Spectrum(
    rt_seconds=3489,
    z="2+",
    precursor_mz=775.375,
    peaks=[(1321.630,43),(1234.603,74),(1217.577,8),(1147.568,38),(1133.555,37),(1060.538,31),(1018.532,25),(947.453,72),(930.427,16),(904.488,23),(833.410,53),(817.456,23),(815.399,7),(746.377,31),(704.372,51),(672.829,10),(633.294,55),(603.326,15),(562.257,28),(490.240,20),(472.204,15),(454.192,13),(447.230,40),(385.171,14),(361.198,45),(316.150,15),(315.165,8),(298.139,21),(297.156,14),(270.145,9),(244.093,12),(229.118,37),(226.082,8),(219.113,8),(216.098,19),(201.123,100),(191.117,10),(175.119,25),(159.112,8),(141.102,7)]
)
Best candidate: VSQ[+0.9840]TDNSITLEWR - low; alternatively VSQTDNSITLEWR selected as M+1 - very low; alternatively VQ[+0.9840]STDNSITLEWR - very low
Organism: Homo sapiens
Peak assignments (first sequence):
- 159.11: a2
- 175.12: y1
- 297.16: internal NSI-H2O
- 298.14: b3-H2O
- 315.17: internal NSI
- 316.15: b3
- 361.20: y2
- 490.24: y3
- 603.33: y4
- 704.37: y5
- 817.46: y6
- 904.49: y7
- 1018.53: y8
- 1133.56: y9
- 1217.58: y10-NH3
- 1234.60: y10
Probable co-eluting peptide: DISSSLNSLADSNAR, charge 2, m/z 775.38; its peaks: b2 229.12, y4 447.23, y5 562.26, y6 633.29, y7 746.38, y8 833.41, y9 947.45, y10 1060.54, y11 1147.57, y13 1321.63

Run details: Sample organism: Homo sapiens. The sample: clinical group: histologically normal; time: adult; material: pancreas; extract: basic reversed-phase peptide fractionation; method: basic reversed-phase fractionation, LTQ Orbitrap Elite; fraction: 10. enzyme=trypsin. Fragment ions were generated by HCD.